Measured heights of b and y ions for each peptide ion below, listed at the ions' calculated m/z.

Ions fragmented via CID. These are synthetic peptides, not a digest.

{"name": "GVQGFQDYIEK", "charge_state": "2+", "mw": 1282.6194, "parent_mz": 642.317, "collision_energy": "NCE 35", "msms": [[276.155,5,"y_2"],[285.156,9,"b_3"],[334.169,1,"y_5(2+)"],[342.177,4,"b_4"],[389.239,7,"y_3"],[398.198,1,"y_6(2+)"],[471.732,2,"y_7(2+)"],[489.246,9,"b_5"],[552.303,7,"y_4"],[564.272,100,"y_9(2+)"],[613.806,2,"y_10(2+)"],[617.304,4,"b_6"],[667.330,12,"y_5"],[732.331,3,"b_7"],[795.388,18,"y_6"],[895.394,4,"b_8"],[942.457,10,"y_7"],[999.478,43,"y_8"],[1008.479,6,"b_9"],[1127.537,4,"y_9"],[1137.521,6,"b_10"]]}

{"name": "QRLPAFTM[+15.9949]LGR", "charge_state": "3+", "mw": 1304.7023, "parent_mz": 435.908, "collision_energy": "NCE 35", "msms": [[143.087,1,"b_2(2+)"],[173.116,5,"y_3(2+)"],[175.119,13,"y_1"],[232.140,33,"y_2"],[246.634,11,"y_4(2+)"],[248.156,11,"b_4(2+)"],[283.674,25,"b_5(2+)"],[285.167,6,"b_2"],[297.157,77,"y_5(2+)"],[345.224,80,"y_3"],[357.208,55,"b_6(2+)"],[370.692,73,"y_6(2+)"],[398.251,62,"b_3"],[406.210,10,"y_7(2+)"],[407.732,100,"b_7(2+)"],[454.737,6,"y_8(2+)"],[481.250,61,"b_8(2+)"],[492.260,72,"y_4"],[495.304,3,"b_4"],[511.279,18,"y_9(2+)"],[537.792,49,"b_9(2+)"],[566.303,79,"b_10(2+)"],[566.341,79,"b_5"],[589.329,8,"y_10(2+)"],[593.308,75,"y_5"],[713.409,32,"b_6"],[740.376,20,"y_6"],[811.413,2,"y_7"],[814.457,3,"b_7"],[961.492,1,"b_8"],[1021.550,1,"y_9"]]}

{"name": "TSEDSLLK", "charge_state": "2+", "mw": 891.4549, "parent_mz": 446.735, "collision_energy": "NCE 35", "msms": [[147.113,4,"y_1"],[189.087,24,"b_2"],[260.197,4,"y_2"],[288.174,1,"y_5(2+)"],[318.130,1,"b_3"],[352.695,1,"y_6(2+)"],[373.281,1,"y_3"],[396.211,6,"y_7(2+)"],[433.157,3,"b_4"],[460.313,5,"y_4"],[520.189,1,"b_5"],[575.340,18,"y_5"],[633.273,1,"b_6"],[704.383,100,"y_6"],[746.357,4,"b_7"],[791.415,15,"y_7"]]}

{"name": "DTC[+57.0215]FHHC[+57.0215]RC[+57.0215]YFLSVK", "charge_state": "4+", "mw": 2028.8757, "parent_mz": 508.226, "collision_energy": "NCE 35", "msms": [[147.113,2,"y_1"],[167.110,1,"y_3(2+)"],[217.082,13,"b_2"],[223.652,1,"y_4(2+)"],[246.181,2,"y_2"],[266.771,1,"b_6(3+)"],[297.186,1,"y_5(2+)"],[320.115,1,"b_7(3+)"],[331.124,2,"b_5(2+)"],[333.213,9,"y_3"],[358.192,1,"y_8(3+)"],[372.148,1,"b_8(3+)"],[377.113,3,"b_3"],[378.718,1,"y_6(2+)"],[399.653,3,"b_6(2+)"],[411.535,1,"y_9(3+)"],[425.492,1,"b_9(3+)"],[446.297,11,"y_4"],[457.222,30,"y_10(3+)"],[479.668,76,"b_7(2+)"],[479.846,76,"b_10(3+)"],[502.908,24,"y_11(3+)"],[524.181,1,"b_4"],[528.869,5,"b_11(3+)"],[536.784,2,"y_8(2+)"],[551.931,86,"y_12(3+)"],[557.719,3,"b_8(2+)"],[566.564,2,"b_12(3+)"],[593.366,8,"y_5"],[595.575,8,"b_13(3+)"],[605.274,100,"y_13(3+)"],[616.799,22,"y_9(2+)"],[628.597,6,"b_14(3+)"],[638.957,27,"y_14(3+)"],[661.240,3,"b_5"],[685.329,14,"y_10(2+)"],[719.266,3,"b_10(2+)"],[753.858,2,"y_11(2+)"],[756.429,1,"y_6"],[792.800,4,"b_11(2+)"],[798.299,1,"b_6"],[827.393,1,"y_12(2+)"],[849.342,1,"b_12(2+)"],[892.858,4,"b_13(2+)"],[907.408,1,"y_13(2+)"],[916.460,1,"y_7"],[957.932,1,"y_14(2+)"]]}

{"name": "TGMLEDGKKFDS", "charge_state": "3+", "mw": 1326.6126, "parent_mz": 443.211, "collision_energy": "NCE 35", "msms": [[159.076,8,"b_2"],[221.077,1,"y_2"],[290.117,5,"b_3"],[341.182,36,"y_6(2+)"],[368.145,2,"y_3"],[398.695,12,"y_7(2+)"],[403.201,4,"b_4"],[416.697,2,"b_8(2+)"],[463.217,9,"y_8(2+)"],[496.240,1,"y_4"],[519.759,71,"y_9(2+)"],[532.244,1,"b_5"],[554.279,1,"b_10(2+)"],[585.279,97,"y_10(2+)"],[611.792,3,"b_11(2+)"],[613.790,100,"y_11(2+)"],[624.335,1,"y_5"],[647.271,5,"b_6"],[681.357,2,"y_6"],[796.384,2,"y_7"],[925.426,1,"y_8"]]}

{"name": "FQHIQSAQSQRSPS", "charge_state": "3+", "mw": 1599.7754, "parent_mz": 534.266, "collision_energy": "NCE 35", "msms": [[203.103,21,"y_2"],[207.100,1,"b_3(2+)"],[263.642,1,"b_4(2+)"],[276.134,7,"b_2"],[287.651,3,"y_5(2+)"],[290.135,8,"y_3"],[327.672,7,"b_5(2+)"],[331.167,20,"y_6(2+)"],[371.188,4,"b_6(2+)"],[395.196,37,"y_7(2+)"],[406.706,36,"b_7(2+)"],[413.193,9,"b_3"],[430.715,12,"y_8(2+)"],[446.236,22,"y_4"],[470.735,63,"b_8(2+)"],[474.231,21,"y_9(2+)"],[514.251,23,"b_9(2+)"],[526.277,5,"b_4"],[538.260,1,"y_10(2+)"],[574.294,44,"y_5"],[578.281,19,"b_10(2+)"],[594.802,5,"y_11(2+)"],[654.336,47,"b_5"],[656.331,27,"b_11(2+)"],[661.326,96,"y_6"],[663.331,15,"y_12(2+)"],[699.847,100,"b_12(2+)"],[727.361,2,"y_13(2+)"],[741.368,10,"b_6"],[748.374,1,"b_13(2+)"],[789.385,49,"y_7"],[812.405,35,"b_7"],[860.422,1,"y_8"],[940.464,11,"b_8"],[947.454,4,"y_9"],[1027.496,2,"b_9"],[1075.513,1,"y_10"],[1155.554,1,"b_10"]]}

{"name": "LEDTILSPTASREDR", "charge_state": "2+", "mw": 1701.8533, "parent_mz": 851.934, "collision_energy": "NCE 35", "msms": [[290.146,8,"y_2"],[358.161,3,"b_3"],[417.707,1,"y_7(2+)"],[419.188,2,"y_3"],[459.209,2,"b_4"],[466.233,3,"y_8(2+)"],[509.749,3,"y_9(2+)"],[566.291,4,"y_10(2+)"],[572.293,3,"b_5"],[575.290,1,"y_4"],[622.833,4,"y_11(2+)"],[642.843,1,"b_12(2+)"],[662.322,1,"y_5"],[673.357,100,"y_12(2+)"],[685.377,1,"b_6"],[730.871,33,"y_13(2+)"],[733.359,1,"y_6"],[772.409,1,"b_7"],[795.392,2,"y_14(2+)"],[834.406,13,"y_7"],[931.459,3,"y_8"],[970.509,1,"b_9"],[1018.491,4,"y_9"],[1041.546,1,"b_10"],[1128.578,1,"b_11"],[1131.575,2,"y_10"],[1244.659,1,"y_11"],[1284.679,3,"b_12"],[1413.722,17,"b_13"],[1460.734,1,"y_13"],[1528.749,24,"b_14"]]}

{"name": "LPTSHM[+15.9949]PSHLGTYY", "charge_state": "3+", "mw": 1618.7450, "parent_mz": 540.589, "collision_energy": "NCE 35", "msms": [[182.081,27,"y_1"],[211.144,5,"b_2"],[268.645,1,"b_5(2+)"],[312.192,1,"b_3"],[342.163,7,"b_6(2+)"],[345.145,10,"y_2"],[377.182,1,"y_6(2+)"],[399.224,1,"b_4"],[420.698,1,"y_7(2+)"],[434.205,1,"b_8(2+)"],[446.192,1,"y_3"],[469.224,5,"y_8(2+)"],[503.214,100,"y_4"],[559.277,3,"b_10(2+)"],[587.787,4,"b_11(2+)"],[616.298,5,"y_5"],[638.311,45,"b_12(2+)"],[654.788,8,"y_11(2+)"],[683.318,4,"b_6"],[753.838,91,"y_13(2+)"],[780.371,1,"b_7"],[840.389,1,"y_7"],[867.403,1,"b_8"],[937.441,9,"y_8"],[1004.462,1,"b_9"],[1084.477,1,"y_9"],[1117.546,1,"b_10"],[1174.567,1,"b_11"],[1221.536,1,"y_10"],[1275.615,1,"b_12"]]}

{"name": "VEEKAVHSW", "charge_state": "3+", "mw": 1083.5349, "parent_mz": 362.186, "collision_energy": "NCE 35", "msms": [[205.097,7,"y_1"],[229.118,26,"b_2"],[243.632,1,"b_4(2+)"],[279.150,1,"b_5(2+)"],[292.129,17,"y_2"],[300.150,10,"y_5(2+)"],[328.684,1,"b_6(2+)"],[358.161,1,"b_3"],[397.214,13,"b_7(2+)"],[428.719,74,"y_7(2+)"],[429.188,74,"y_3"],[440.730,11,"b_8(2+)"],[486.256,3,"b_4"],[493.241,100,"y_8(2+)"],[528.257,4,"y_4"],[557.293,1,"b_5"],[599.294,5,"y_5"],[656.361,1,"b_6"],[727.389,1,"y_6"],[793.420,1,"b_7"]]}

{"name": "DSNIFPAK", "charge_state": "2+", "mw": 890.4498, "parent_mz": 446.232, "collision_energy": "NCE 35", "msms": [[147.113,3,"y_1"],[203.066,8,"b_2"],[218.150,3,"y_2"],[288.181,1,"y_5(2+)"],[315.203,48,"y_3"],[317.109,11,"b_3"],[345.203,6,"y_6(2+)"],[388.719,4,"y_7(2+)"],[430.193,34,"b_4"],[462.271,100,"y_4"],[575.355,24,"y_5"],[577.262,16,"b_5"],[674.314,1,"b_6"],[689.398,26,"y_6"],[745.352,5,"b_7"],[776.430,2,"y_7"]]}

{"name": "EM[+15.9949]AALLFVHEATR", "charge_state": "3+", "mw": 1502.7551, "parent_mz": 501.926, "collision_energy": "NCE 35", "msms": [[174.106,1,"y_3(2+)"],[175.119,1,"y_1"],[276.167,1,"y_2"],[277.085,2,"b_2"],[307.156,6,"y_5(2+)"],[347.204,1,"y_3"],[348.122,1,"b_3"],[356.690,10,"y_6(2+)"],[419.159,1,"b_4"],[430.225,62,"y_7(2+)"],[476.246,4,"y_4"],[486.767,100,"y_8(2+)"],[532.244,1,"b_5"],[543.309,100,"y_9(2+)"],[578.827,37,"y_10(2+)"],[579.287,37,"b_10(2+)"],[613.305,3,"y_5"],[614.346,58,"y_11(2+)"],[614.805,58,"b_11(2+)"],[645.328,4,"b_6"],[665.329,1,"b_12(2+)"],[712.374,1,"y_6"],[792.396,1,"b_7"],[859.442,1,"y_7"],[891.464,1,"b_8"],[1085.610,1,"y_9"]]}

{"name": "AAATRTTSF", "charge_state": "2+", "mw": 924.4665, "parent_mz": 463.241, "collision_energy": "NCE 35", "msms": [[143.081,12,"b_2"],[166.086,34,"y_1"],[214.119,9,"b_3"],[236.137,1,"b_5(2+)"],[253.118,46,"y_2"],[315.166,9,"b_4"],[337.185,1,"b_7(2+)"],[354.166,7,"y_3"],[380.701,13,"b_8(2+)"],[392.203,50,"y_7(2+)"],[427.722,10,"y_8(2+)"],[455.214,100,"y_4"],[471.267,13,"b_5"],[572.315,13,"b_6"],[611.315,21,"y_5"],[673.363,57,"b_7"],[712.362,32,"y_6"],[760.395,57,"b_8"],[783.400,79,"y_7"],[854.437,3,"y_8"]]}